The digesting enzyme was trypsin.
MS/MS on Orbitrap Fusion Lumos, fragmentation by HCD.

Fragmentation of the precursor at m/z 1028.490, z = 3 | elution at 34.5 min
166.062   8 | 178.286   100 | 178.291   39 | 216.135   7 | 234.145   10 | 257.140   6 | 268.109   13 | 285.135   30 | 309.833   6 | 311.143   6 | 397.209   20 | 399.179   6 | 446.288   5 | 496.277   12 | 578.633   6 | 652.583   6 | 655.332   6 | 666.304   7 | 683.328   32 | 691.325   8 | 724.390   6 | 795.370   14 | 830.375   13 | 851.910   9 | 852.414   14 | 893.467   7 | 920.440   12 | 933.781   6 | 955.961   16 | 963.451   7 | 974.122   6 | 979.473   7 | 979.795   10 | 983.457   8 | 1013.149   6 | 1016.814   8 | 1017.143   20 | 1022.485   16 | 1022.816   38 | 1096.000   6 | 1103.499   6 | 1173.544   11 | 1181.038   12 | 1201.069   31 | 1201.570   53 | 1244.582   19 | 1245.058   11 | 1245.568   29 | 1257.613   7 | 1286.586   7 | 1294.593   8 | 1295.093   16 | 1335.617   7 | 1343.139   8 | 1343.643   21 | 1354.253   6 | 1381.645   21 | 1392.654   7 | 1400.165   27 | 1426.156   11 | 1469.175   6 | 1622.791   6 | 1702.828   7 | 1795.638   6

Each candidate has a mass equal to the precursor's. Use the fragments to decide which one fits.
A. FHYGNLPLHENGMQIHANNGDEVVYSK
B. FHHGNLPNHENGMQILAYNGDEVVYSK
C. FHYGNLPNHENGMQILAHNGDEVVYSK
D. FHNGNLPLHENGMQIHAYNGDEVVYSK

Select D (FHNGNLPLHENGMQIHAYNGDEVVYSK). How many b and y ions does each candidate match? 9 for A, 13 for B, 10 for C and 26 for D.

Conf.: 0.99
Assignments: [(1201.57, "y21^2+i"), (1022.82, "p-17^3"), (683.33, "b6"), (1201.07, "y21^2"), (285.14, "b2"), (1245.57, "b22^2+i"), (1400.17, "y25^2"), (1343.64, "y24^2+i"), (1381.65, "y12"), (397.21, "y3"), (1244.58, "y11"), (1295.09, "b23^2+i"), (955.96, "b17^2"), (1022.49, "p-18^3"), (852.41, "b15^2+i"), (795.37, "b14^2"), (920.44, "b16^2"), (496.28, "y4"), (1245.06, "b22^2"), (1173.54, "y10"), (234.15, "y2"), (851.91, "b15^2"), (1294.59, "b23^2"), (1343.14, "y24^2"), (691.33, "y12^2"), (1257.61, "y22^2"), (216.14, "y2-18"), (1335.62, "b24-17^2"), (893.47, "b8"), (666.30, "b6-17"), (1702.83, "b15"), (1096.00, "y19^2"), (1622.79, "y14"), (399.18, "b3"), (933.78, "y25^3"), (655.33, "a6"), (724.39, "y6"), (257.14, "a2"), (1469.18, "b26^2")]